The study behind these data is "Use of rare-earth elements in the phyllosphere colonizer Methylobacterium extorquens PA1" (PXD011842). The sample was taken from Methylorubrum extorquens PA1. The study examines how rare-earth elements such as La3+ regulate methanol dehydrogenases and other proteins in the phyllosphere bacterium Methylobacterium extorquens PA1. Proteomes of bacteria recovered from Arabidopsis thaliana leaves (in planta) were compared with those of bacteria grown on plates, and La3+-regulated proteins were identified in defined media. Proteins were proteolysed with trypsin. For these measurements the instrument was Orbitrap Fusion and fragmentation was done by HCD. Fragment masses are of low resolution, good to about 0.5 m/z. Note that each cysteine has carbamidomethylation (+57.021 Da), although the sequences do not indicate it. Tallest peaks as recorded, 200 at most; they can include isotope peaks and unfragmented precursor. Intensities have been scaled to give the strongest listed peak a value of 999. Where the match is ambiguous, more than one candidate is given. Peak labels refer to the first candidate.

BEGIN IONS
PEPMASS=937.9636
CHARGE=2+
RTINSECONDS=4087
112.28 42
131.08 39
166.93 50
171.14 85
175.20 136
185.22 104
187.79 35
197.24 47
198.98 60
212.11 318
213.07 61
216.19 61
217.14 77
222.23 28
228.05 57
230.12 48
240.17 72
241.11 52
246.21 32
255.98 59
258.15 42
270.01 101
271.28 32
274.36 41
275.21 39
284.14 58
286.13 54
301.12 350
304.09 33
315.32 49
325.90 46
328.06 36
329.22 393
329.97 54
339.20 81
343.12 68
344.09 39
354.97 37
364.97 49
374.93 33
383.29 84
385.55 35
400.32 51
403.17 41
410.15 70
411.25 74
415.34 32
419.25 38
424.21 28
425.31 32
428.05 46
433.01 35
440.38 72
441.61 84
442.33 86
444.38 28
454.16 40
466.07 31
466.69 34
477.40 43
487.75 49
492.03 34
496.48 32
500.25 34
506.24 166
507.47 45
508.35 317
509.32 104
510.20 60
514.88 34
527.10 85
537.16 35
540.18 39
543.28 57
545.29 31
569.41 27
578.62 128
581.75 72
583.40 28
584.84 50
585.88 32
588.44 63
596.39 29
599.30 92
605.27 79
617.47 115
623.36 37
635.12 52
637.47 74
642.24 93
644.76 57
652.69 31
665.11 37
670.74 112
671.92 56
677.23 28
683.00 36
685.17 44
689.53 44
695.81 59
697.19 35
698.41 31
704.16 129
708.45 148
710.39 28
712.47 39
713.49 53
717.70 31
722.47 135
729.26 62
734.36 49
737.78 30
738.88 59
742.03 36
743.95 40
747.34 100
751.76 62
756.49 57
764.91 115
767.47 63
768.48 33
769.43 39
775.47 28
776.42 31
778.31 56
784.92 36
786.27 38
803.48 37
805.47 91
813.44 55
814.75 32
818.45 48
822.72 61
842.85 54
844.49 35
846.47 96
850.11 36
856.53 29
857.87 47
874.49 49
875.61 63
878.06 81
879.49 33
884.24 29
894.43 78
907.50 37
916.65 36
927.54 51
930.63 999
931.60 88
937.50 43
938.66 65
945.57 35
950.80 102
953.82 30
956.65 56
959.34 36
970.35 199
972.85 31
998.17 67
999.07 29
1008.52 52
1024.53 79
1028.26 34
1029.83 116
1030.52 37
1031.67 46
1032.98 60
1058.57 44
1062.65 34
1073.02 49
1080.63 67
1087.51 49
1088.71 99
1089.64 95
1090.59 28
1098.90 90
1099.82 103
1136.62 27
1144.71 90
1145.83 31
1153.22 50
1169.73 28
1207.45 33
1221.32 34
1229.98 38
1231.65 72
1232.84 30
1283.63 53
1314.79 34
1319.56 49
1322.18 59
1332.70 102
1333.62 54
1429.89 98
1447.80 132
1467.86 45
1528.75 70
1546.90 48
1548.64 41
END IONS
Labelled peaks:
m/z 175.20: y1
m/z 506.24: y4
m/z 734.36: y6
m/z 930.63: y8
m/z 1029.83: y9
m/z 1144.71: y10
m/z 1231.65: y11
m/z 1332.70: y12
m/z 1447.80: y13
m/z 1546.90: y14
m/z 230.12: b3
m/z 329.22: b4
m/z 543.28: b6
m/z 846.47: b9
m/z 945.57: b10
m/z 1528.75: y14-18
m/z 764.91: y14-18^2+
m/z 212.11: b3-18
m/z 713.49: b8-18
m/z 927.54: b10-18
m/z 1024.53: b11-18
m/z 301.12: a4
m/z 400.32: a5
m/z 931.60: y8 iso1
m/z 1145.83: y10 iso1
m/z 1232.84: y11 iso1
m/z 1333.62: y12 iso1
Possible sequences: {"ASAVVDTSDVPVEVMAER": "very strong"}
Modifications: none | Monoisotopic mass: 1873.9091 Da | Precursor mass error: +1.9 ppm | Protein match: Shikimate kinase (aroK, A0A2N9ASR7) | Measured neutral mass: 1873.913 Da | Order taken from the database: A1-A3, P11-V12, E13-V14, M15-E17